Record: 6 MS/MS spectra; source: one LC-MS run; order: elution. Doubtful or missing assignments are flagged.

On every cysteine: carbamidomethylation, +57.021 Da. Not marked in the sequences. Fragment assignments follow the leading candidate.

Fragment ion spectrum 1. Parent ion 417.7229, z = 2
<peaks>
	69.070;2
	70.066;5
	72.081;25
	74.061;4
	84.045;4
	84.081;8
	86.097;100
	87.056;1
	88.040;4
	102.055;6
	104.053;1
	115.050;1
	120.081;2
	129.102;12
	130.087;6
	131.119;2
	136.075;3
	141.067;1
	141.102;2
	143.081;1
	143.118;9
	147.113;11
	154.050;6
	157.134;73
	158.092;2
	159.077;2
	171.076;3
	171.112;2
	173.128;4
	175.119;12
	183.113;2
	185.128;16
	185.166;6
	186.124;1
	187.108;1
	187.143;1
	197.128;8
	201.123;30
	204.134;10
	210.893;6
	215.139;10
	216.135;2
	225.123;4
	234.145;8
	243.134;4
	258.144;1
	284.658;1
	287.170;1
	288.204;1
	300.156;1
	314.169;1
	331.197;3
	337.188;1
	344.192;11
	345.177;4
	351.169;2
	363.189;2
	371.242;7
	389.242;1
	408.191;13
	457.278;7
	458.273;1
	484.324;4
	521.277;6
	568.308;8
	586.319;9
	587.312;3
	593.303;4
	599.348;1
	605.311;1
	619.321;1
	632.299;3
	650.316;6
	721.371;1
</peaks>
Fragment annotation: 84.05 imm E-H2O; 84.08 imm K-NH3; 86.10 imm L/I; 102.06 imm E; 104.05 imm M; 129.10 y1-H2O; 130.09 y1-NH3; 143.12 internal IG-CO; 147.11 y1; 157.13 a2; 171.11 internal IG; 185.13 b2; 186.12 y2-H2O; 187.11 y2-NH3; 204.13 y2; 215.14 internal IE-CO; 225.12 internal IE-H2O; 243.13 internal IE; 287.17 y3-CH4SO; 300.16 internal EIG; 314.17 b3; 344.19 y4-CH4SO; 351.17 y3; 408.19 y4; 457.28 y5-CH4SO; 521.28 y5; 586.32 y6-CH4SO; 650.32 y6
Candidate peptides:
1) AIEIGM[Oxidation]GK - firm, 99%
Formula: C35H63N9O12S | Precursor mass error: -0.5 ppm

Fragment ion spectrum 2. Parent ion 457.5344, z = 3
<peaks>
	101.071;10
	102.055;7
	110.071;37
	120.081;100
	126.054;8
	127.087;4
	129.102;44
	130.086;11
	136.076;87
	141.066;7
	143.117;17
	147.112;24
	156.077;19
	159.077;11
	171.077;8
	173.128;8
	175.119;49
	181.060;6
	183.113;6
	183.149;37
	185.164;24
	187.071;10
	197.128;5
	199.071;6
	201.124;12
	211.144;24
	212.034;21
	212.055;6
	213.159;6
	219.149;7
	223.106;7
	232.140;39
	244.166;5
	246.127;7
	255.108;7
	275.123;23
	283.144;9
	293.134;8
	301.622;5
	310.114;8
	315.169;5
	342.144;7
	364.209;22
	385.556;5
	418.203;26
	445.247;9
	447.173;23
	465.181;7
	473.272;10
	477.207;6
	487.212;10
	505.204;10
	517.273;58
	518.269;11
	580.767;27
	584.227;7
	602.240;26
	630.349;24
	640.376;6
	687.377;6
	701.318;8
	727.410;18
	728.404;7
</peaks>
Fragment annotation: no assignments
Candidate peptides: no confident match

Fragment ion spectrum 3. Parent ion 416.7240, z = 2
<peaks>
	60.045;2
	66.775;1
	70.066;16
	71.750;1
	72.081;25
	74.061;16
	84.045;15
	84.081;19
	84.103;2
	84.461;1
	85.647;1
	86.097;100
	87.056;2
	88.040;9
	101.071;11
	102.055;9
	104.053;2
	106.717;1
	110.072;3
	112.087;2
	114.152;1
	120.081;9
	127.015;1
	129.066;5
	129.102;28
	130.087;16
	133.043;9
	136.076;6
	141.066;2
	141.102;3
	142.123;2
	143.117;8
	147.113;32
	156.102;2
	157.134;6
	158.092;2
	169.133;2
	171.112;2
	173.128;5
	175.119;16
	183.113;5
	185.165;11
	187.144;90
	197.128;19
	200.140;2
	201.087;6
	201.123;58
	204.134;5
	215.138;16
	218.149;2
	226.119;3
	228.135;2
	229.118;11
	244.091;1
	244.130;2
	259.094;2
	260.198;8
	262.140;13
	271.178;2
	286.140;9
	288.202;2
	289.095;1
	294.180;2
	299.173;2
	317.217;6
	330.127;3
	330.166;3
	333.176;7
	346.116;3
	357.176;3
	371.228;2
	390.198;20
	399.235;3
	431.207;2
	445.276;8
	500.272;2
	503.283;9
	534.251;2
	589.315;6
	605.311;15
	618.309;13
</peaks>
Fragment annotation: 74.06 a1; 84.08 imm K-NH3; 86.10 imm L/I; 88.04 imm D; 101.07 internal GA-CO; 129.07 internal GA; 129.10 y1-H2O; 130.09 y1-NH3; 143.12 internal IG-CO; 147.11 y1; 171.11 internal IG; 187.14 a2; 197.13 b2-H2O; 201.12 internal LD-CO; 215.14 b2; 229.12 internal LD; 244.09 internal GAD; 244.13 y2-H2O; 262.14 y2; 286.14 internal DIG; 330.17 b3; 333.18 y3; 357.18 internal DIGA; 390.20 y4; 500.27 b5; 503.28 y5; 618.31 y6
Candidate peptides:
1) TLDIGADK - good, 90%
Formula: C35H61N9O14 | Precursor mass error: -0.4 ppm

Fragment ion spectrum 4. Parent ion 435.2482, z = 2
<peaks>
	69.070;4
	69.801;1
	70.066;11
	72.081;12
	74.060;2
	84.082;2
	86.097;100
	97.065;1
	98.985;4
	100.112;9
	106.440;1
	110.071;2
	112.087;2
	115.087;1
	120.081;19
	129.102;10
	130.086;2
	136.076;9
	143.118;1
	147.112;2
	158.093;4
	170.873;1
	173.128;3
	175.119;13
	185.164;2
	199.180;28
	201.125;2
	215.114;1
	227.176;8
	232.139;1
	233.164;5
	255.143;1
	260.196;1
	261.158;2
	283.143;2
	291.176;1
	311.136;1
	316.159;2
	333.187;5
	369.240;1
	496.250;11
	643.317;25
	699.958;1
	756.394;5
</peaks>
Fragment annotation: 74.06 imm T; 86.10 imm L/I; 112.09 imm R-NH3; 120.08 imm F; 136.08 imm Y; 158.09 y1-NH3; 175.12 y1; 199.18 a2; 215.11 y2-NH3; 227.18 b2; 232.14 y2; 233.16 internal LF-CO; 261.16 internal LF; 283.14 internal FY-CO; 311.14 internal FY; 316.16 y3-NH3; 333.19 y3; 496.25 y4; 643.32 y5; 756.39 y6
Candidate peptides:
1) ILFYTGR - good, 95%
Formula: C42H64N10O10 | Precursor mass error: +1.3 ppm

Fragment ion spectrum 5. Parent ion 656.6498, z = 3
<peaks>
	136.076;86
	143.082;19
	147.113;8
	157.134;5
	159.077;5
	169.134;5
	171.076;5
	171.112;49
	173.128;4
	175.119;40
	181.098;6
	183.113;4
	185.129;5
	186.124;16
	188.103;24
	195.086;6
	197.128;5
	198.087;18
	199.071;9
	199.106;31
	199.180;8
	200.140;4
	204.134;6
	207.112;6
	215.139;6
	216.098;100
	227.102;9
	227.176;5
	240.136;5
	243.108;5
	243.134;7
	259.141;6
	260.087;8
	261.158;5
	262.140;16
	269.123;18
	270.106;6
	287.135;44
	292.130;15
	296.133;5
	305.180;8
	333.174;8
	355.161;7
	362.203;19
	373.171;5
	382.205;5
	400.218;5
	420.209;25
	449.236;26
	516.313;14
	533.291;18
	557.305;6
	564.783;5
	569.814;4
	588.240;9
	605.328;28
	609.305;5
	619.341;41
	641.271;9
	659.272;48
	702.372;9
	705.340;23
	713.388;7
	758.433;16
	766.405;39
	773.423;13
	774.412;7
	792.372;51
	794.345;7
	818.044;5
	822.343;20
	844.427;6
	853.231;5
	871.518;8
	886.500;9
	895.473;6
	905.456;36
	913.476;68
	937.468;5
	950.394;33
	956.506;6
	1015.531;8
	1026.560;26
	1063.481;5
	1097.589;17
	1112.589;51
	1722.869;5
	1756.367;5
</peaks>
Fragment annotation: 136.08 imm Y; 147.11 y1; 195.09 b2; 260.09 internal SGD; 262.14 y2; 296.13 b3; 333.17 y3; 373.17 internal LSGD; 420.21 y4; 533.29 y5; 588.24 b5; 641.27 b6-H2O; 659.27 b6; 705.34 y7; 792.37 y8; 794.35 a7; 822.34 b7; 905.46 y9; 950.39 b8; 1063.48 b9
Candidate peptides:
1) GHTYEAYQILSGDLSADK - firm, 99%
Formula: C86H130N22O31 | Precursor mass error: +0.2 ppm
Probably mixed in: NTAIFFGLSGTGK (2+, m/z 656.85): 204.13 y2; 216.10 b2; 287.14 b3; 305.18 y3; 362.20 y4; 400.22 b4; 449.24 y5; 619.34 y7; 766.41 y8; 913.48 y9; 1026.56 y10

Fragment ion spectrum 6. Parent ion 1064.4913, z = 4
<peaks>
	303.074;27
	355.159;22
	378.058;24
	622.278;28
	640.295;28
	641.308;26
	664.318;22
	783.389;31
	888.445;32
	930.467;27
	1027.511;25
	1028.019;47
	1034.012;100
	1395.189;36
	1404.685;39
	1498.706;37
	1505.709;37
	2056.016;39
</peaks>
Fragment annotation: no assignments
Candidate peptides: unknown

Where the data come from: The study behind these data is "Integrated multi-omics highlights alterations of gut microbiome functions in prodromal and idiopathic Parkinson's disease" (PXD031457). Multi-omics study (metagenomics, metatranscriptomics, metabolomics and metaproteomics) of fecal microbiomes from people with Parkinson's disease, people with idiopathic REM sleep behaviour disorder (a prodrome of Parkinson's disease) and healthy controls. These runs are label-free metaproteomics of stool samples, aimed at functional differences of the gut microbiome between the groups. Sample conditions: organism: human gut metagenome; material: feces. Enzyme used for proteolysis: trypsin. MS/MS acquired on Q Exactive HF.